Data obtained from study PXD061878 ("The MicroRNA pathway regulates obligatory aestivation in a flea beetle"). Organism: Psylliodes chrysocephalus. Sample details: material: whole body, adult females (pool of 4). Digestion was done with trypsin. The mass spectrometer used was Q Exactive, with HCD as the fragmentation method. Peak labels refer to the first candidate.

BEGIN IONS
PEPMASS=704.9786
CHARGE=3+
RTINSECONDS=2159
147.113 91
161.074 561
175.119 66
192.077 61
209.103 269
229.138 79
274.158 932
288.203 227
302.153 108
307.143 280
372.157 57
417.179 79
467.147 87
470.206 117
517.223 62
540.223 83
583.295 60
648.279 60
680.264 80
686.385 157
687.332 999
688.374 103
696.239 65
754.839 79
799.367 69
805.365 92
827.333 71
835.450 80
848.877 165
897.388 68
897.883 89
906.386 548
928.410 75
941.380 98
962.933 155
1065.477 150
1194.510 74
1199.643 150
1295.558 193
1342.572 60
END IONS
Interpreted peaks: 147.113: y1 +K, 307.143: y2 +C(cam), 470.206: y3 +Y, 583.295: y4 +L, 799.367: y6 +SE, 928.410: y7 +E, 1065.477: y8 +H, 1194.510: y9 +E, 1295.558: y10 +T, 648.279: y10 2+, 754.839: y12 2+ +NV, 805.365: y13 2+ +T, 848.877: y14 2+ +S, 906.386: y15 2+ +D, 962.933: y16 2+ +L, 302.153: b2 +(cam)-ML, 417.179: b3 +D, 897.388: y15-H2O 2+, 897.883: y15-NH3 2+, 161.074: a1, 274.158: a2
Suggested sequence: (cam)-MLDSTNVTEHESELYC(cam)K [85%]; or another sequence or form [15%]
Precursor error: -0.0 ppm | Explained intensity: 59% | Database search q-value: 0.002 | Precursor neutral mass: 2111.914 Da | Residues the ladder does not order: N6-V7, S12-E13